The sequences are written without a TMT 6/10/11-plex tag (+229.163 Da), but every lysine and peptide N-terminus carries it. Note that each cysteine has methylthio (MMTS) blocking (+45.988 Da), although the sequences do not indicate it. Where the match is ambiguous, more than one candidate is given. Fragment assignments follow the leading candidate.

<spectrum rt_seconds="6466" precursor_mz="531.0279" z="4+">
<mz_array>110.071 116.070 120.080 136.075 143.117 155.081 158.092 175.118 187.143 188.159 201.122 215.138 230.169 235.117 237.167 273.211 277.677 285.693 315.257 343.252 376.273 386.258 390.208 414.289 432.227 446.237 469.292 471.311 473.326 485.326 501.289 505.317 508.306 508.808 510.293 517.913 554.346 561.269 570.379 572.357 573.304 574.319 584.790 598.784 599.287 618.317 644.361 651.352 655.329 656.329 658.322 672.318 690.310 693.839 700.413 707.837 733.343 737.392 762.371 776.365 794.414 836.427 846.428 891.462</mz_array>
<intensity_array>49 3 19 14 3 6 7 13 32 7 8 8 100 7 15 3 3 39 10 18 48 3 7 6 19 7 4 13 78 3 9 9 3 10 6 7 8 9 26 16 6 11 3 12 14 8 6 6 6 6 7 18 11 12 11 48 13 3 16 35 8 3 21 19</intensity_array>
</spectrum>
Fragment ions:
m/z 110.07: H immonium
m/z 120.08: F immonium
m/z 230.17: intact tag
m/z 235.12: internal HP
m/z 237.17: y2(2+)
m/z 285.69: y3(2+)
m/z 376.27: y1
m/z 432.23: b2
m/z 473.33: y2
m/z 517.91: b9(3+)
m/z 561.27: b3
m/z 570.38: y3
m/z 598.78: b6(2+)
m/z 599.29: b6(2+) 13C
m/z 672.32: b7(2+)
m/z 690.31: b4
m/z 707.84: b8(2+)
m/z 776.37: b9(2+)
First choice: SDEECKFAHPPK
Posterior probability: 0.99
Modifications: only the fixed ones | Monoisotopic mass: 2120.1003 Da | Mass error: -8.4 ppm | Matched intensity: 58% | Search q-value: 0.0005 | Neutral mass: 2120.082 Da | Order not shown by the fragments: S1-D2, C5-K6
Likely co-fragmented peptide: IQTQPGYANTLR [z=3] - y1 175.12, b2 471.31, b3 572.36, b4 700.41, y6 737.39, y7 794.41, y8 891.46

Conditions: Species listed for the study: Mus musculus and Rattus norvegicus. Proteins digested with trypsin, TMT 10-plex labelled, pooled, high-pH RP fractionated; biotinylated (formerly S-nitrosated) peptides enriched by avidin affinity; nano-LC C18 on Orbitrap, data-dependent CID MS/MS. Enzymatic digestion was performed using trypsin. Instrument: Q Exactive HF.